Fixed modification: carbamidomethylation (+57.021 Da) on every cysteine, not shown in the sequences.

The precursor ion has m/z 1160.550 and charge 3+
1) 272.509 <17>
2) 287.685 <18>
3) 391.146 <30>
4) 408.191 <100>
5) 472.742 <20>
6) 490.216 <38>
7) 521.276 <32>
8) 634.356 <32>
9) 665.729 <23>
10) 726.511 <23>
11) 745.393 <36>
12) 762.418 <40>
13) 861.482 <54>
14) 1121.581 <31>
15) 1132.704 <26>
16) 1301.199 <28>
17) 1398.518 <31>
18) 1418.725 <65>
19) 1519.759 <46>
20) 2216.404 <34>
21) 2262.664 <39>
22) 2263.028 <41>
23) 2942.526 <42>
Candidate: STSDVSTIDFATSSSNTSTATGSDANIVQLLCTK - 0.90
Chemical formula: C142H235N39O60S | Explained intensity: 56% | Bond coverage: 9 of 33 | Protein: Translocation protein SEC62 (G4VMU1) | Residues: 318-351 | Protein's organism: Schistosoma mansoni | Order not fixed by the main ion series: S1-D4, S6-A20, G22-I27, C32-K34
Interpreted peaks:
b4 391.146
y3 408.191
b5 490.216
y4 521.276
y5 634.356
y6-NH3 745.393
y6 762.418
y7 861.482
y13 1418.725
y14 1519.759

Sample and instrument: Source species: Schistosoma mansoni. Sample details: material: esophageal fragment; time: adult, 45 days after mouse infection. Protease for the digest: trypsin.